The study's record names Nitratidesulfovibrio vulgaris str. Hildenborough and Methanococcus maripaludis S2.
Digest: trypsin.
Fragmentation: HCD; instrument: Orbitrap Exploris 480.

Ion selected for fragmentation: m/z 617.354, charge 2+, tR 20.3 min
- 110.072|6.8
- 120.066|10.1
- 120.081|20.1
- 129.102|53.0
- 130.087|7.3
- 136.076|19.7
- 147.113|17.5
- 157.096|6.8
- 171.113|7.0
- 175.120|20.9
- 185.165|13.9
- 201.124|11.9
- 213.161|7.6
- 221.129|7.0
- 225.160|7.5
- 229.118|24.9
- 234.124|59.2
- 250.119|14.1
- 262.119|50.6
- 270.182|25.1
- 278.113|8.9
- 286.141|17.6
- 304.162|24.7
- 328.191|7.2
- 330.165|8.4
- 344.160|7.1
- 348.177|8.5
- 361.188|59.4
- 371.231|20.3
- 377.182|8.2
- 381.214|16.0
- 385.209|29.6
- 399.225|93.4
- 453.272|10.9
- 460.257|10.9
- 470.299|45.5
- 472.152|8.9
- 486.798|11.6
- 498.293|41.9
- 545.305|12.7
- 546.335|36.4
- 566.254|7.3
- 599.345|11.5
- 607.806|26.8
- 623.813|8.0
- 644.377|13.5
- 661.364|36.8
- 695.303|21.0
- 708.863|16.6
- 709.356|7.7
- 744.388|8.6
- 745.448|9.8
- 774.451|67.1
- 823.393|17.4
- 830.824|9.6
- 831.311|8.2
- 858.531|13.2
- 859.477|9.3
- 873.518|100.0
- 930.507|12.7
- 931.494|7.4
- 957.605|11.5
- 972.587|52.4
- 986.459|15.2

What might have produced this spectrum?
NFVVIDGSVKR - 0.99

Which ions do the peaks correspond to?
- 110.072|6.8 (?)
- 120.066|10.1 (?)
- 120.081|20.1 (immonium F)
- 129.102|53.0 (?)
- 130.087|7.3 (?)
- 136.076|19.7 (?)
- 147.113|17.5 (?)
- 157.096|6.8 (?)
- 171.113|7.0 (?)
- 175.120|20.9 (y1+)
- 185.165|13.9 (?)
- 201.124|11.9 (?)
- 213.161|7.6 (?)
- 221.129|7.0 (?)
- 225.160|7.5 (?)
- 229.118|24.9 (?)
- 234.124|59.2 (a2+)
- 250.119|14.1 (?)
- 262.119|50.6 (b2+)
- 270.182|25.1 (?)
- 278.113|8.9 (?)
- 286.141|17.6 (int. IDG)
- 304.162|24.7 (?)
- 328.191|7.2 (?)
- 330.165|8.4 (?)
- 344.160|7.1 (b3-NH3+)
- 348.177|8.5 (?)
- 361.188|59.4 (b3+)
- 371.231|20.3 (?)
- 377.182|8.2 (?)
- 381.214|16.0 (?)
- 385.209|29.6 (int. VIDG)
- 399.225|93.4 (?)
- 453.272|10.9 (?)
- 460.257|10.9 (b4+)
- 470.299|45.5 (?)
- 472.152|8.9 (?)
- 486.798|11.6 (y9++)
- 498.293|41.9 (?)
- 545.305|12.7 (?)
- 546.335|36.4 (y5+)
- 566.254|7.3 (?)
- 599.345|11.5 (?)
- 607.806|26.8 (?)
- 623.813|8.0 (?)
- 644.377|13.5 (?)
- 661.364|36.8 (y6+)
- 695.303|21.0 (?)
- 708.863|16.6 (?)
- 709.356|7.7 (?)
- 744.388|8.6 (?)
- 745.448|9.8 (?)
- 774.451|67.1 (y7+)
- 823.393|17.4 (?)
- 830.824|9.6 (?)
- 831.311|8.2 (?)
- 858.531|13.2 (?)
- 859.477|9.3 (?)
- 873.518|100.0 (y8+)
- 930.507|12.7 (?)
- 931.494|7.4 (b9+)
- 957.605|11.5 (?)
- 972.587|52.4 (y9+)
- 986.459|15.2 (?)
Another precursor seems to contribute: NYVLLKEEVK [z=2] - y1+ 147.11, b2+ 278.11, b3+ 377.18, y6+ 745.45, y7+ 858.53, y8+ 957.61